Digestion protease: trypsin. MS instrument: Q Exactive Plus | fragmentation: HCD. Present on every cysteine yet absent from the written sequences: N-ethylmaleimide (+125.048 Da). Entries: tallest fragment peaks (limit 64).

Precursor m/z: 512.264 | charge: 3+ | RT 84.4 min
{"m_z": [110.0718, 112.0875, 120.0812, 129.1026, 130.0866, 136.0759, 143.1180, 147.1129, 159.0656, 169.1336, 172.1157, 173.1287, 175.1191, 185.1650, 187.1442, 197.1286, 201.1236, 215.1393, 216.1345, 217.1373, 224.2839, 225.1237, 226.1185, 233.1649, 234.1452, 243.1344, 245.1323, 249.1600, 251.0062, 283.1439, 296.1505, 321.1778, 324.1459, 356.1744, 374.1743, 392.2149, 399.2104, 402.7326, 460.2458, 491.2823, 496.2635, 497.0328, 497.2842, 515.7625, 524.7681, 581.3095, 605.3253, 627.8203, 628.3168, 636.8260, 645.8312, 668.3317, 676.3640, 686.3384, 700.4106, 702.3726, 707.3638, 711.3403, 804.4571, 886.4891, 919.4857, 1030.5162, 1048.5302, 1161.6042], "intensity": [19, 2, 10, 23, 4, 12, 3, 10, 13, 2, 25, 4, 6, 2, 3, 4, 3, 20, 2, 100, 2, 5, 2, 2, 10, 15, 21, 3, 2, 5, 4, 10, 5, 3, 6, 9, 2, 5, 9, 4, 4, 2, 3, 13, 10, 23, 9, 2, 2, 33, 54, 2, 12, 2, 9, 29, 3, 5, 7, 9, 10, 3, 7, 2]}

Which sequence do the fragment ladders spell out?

The precursor ion at m/z 512.264 carries charge 3+, so its neutral mass is 1533.770 Da.

y ions, from the C-terminus, starting at water plus a proton (19.018):
y1 147.1129: +128.0951 = K
y2 234.1452: +87.0323 = S
y3 321.1778: +87.0326 = S
y4 392.2149: +71.0371 = A
y5 491.2823: +99.0674 = V
y6 605.3253: +114.0430 = N
y7 676.3640: +71.0387 = A
y8 804.4571: +128.0931 = K
y9 919.4857: +115.0286 = D
y10 1048.5302: +129.0445 = E
y11 1161.6042: +113.0740 = L/I
MH+ - last y ion: 373.17 = residues left unassigned

b ions in order from the N-terminus, measured from a proton (1.007):
b2 245.1323: +244.1250 = a gap (could be F + P, or L/I + M, in either order)
b3 374.1743: +129.0420 = E

From these steps alone: [244.1250]ELEDKANVASSK. Read L as L or I.

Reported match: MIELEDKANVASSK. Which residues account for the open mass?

244.1250 = MI (calculated 244.125)
Peptide mass: 1533.771 Da (calculated).

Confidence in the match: 99%
Peak assignments:
- 217.1373: a2
- 645.8312: y12^2
- 636.8260: y12-H2O^2
- 702.3726: y13^2
- 581.3095: y11^2
- 129.1026: y1-H2O
- 245.1323: b2
- 215.1393: internal IE-CO
- 243.1344: internal IE
- 515.7625: y10-H2O^2
- 676.3640: y7
- 321.1778: y3
- 524.7681: y10^2
- 919.4857: y9
- 147.1129: y1
- 234.1452: y2
- 460.2458: y9^2
- 605.3253: y6
- 392.2149: y4
- 1048.5302: y10
- 804.4571: y8
- 374.1743: b3
- 402.7326: y8^2
- 225.1237: internal IE-H2O
- 130.0866: y1-NH3
- 491.2823: y5
- 1030.5162: y10-H2O
- 216.1345: y2-H2O
- 1161.6042: y11